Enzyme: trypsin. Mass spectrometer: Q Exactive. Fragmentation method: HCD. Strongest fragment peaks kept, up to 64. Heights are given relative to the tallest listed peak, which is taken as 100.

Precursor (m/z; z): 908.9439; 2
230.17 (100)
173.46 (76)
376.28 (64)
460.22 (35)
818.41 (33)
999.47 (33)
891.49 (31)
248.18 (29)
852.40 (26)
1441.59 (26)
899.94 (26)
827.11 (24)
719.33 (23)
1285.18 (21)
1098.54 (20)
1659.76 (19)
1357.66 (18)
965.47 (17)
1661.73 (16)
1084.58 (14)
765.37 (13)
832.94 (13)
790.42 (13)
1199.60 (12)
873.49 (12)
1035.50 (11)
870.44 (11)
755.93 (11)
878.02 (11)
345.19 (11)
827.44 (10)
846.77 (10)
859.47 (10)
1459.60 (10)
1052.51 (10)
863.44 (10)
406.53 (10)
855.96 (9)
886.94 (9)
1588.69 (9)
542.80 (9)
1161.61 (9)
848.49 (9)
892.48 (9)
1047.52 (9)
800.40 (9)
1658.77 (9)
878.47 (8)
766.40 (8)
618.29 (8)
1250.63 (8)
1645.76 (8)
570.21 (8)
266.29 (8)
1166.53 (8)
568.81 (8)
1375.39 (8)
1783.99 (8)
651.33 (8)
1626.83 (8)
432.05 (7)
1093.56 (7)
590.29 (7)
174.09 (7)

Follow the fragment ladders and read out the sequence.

The precursor at m/z 908.9439 with charge 2+ has a neutral mass of 1815.873 Da.

y series (read from the C-terminus; start 19.018, water plus a proton):
y1 376.28: +357.26 = K(+229.16)
y3 651.33: +275.05 = a gap consistent with C(+57.02) + D
y 765.37: +114.04 = maybe N, or G + G
y 852.40: +87.03 = S
y 999.47: +147.07 = F
y 1098.54: +99.07 = V
y 1199.60: +101.06 = T
y 1357.66: +158.06 = a gap consistent with A + S, or G + T
The whole peptide (MH+) lies 459.22 above the last y ion, matching maybe D + D, after taking off the terminal +229.16

b ions: N-terminus first, starting mass one proton (1.007):
b1 345.19: +344.18 = D with the terminal +229.16
b2 460.22: +115.03 = D
b4 618.29: +158.07 = a gap consistent with A + S, or G + T
b5 719.33: +101.04 = T
b6 818.41: +99.08 = V
b7 965.47: +147.06 = F
b8 1052.51: +87.04 = S
b 1166.53: +114.02 = a gap of unknown composition
b 1441.59: +275.06 = a gap consistent with C(+57.02) + D
From: last b ion; to: whole peptide (MH+ - H2O); difference: 357.28 = K(+229.16)

What the steps support is (tmt)-DD[158.07]TVFS[114.02][275.06]K(tmt); they leave the rest open.

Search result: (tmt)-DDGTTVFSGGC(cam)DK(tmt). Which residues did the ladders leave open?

GT accounts for the 158.07 gap (calc. 158.069).
GG accounts for the 114.02 gap (calc. 114.043).
C(cam)D accounts for the 275.06 gap (calc. 275.058).
Total: 1815.871 Da calculated, 1815.873 Da from the precursor.

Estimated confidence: 99%
Fragment annotation: cleaved tag 230.17; b1 345.19; y1 376.28; b2 460.22; b4 618.29; y3 651.33; b5 719.33; y5 765.37; b6-H2O 800.40; b6 818.41; y6 852.40; parent-H2O^2 899.94; b7 965.47; y7 999.47; b8 1052.51; y8 1098.54; b10 1166.53; y9 1199.60; y11 1357.66; b12 1441.59